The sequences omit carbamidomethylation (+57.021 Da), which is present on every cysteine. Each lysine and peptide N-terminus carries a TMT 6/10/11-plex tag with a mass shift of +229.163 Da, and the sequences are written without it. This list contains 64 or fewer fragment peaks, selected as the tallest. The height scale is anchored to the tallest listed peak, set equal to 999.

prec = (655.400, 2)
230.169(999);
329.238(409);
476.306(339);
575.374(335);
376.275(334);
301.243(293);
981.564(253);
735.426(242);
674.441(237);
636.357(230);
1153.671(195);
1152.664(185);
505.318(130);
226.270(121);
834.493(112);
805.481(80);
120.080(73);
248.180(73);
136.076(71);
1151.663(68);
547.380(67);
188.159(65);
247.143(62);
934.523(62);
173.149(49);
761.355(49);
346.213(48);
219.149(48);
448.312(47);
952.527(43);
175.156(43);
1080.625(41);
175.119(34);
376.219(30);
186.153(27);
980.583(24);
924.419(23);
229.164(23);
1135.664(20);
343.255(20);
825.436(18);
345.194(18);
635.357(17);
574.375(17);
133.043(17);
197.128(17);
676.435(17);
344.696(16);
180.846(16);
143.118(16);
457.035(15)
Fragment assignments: 376.275 (y1), 505.318 (y2), 636.357 (y3), 735.426 (y4), 834.493 (y5), 981.564 (y6), 329.238 (b1), 476.306 (b2), 575.374 (b3), 674.441 (b4), 805.481 (b5), 934.523 (b6), 301.243 (a1), 448.312 (a2), 547.380 (a3), 219.149 (internal-FV-CO), 247.143 (internal-FV), 346.213 (internal-FVV), 120.080 (Imm-F), 230.169 (cleaved tag)
Top candidate: VFVVMEK (99%)
Chemical formula: C56[13C]8H106N10[15N]2O14S
Calculated monoisotopic mass: 1308.7881 Da
Backbone bonds with an ion: 6 of 6
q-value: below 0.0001
Residues the ladder does not order: none

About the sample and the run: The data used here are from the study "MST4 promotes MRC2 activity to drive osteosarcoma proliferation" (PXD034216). Derived from Homo sapiens. Experimental condition: strain: SaOS-2; material: osteosarcoma cells; tmt mix: MST4 overexpression and empty vector control, three replicates each. The proteins underwent trypsin digestion. Setup: Orbitrap Fusion, HCD.